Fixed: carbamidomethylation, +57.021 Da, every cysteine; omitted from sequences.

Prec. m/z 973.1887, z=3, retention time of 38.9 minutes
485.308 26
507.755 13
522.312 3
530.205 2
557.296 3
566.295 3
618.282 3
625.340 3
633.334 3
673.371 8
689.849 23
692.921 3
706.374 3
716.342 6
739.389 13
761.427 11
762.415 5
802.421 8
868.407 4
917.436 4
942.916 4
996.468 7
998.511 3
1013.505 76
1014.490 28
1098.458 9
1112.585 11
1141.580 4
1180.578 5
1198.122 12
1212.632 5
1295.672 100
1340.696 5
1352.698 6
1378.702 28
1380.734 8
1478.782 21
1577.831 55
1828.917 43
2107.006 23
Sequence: LTIPVN[Deamidated]TVIHPEYVEVVPNEGMPLQK (0.80)
Measured neutral mass: 2916.544 Da
Peak assignments:
y4 485.308
int(PEYVE) 618.282
y6 673.371
y7 802.421
y9-NH3 996.468
y9 1013.505
y10 1112.585
y23++ 1295.672
y12 1340.696
b13 1478.782
b14 1577.831
y16 1828.917

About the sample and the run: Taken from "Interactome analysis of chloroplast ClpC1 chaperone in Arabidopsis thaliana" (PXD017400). The analysed material came from Arabidopsis thaliana. The sample: material: rosette leaf, StrepTactin affinity eluate. Peptides were generated by digestion with trypsin. Source instrument: Q Exactive.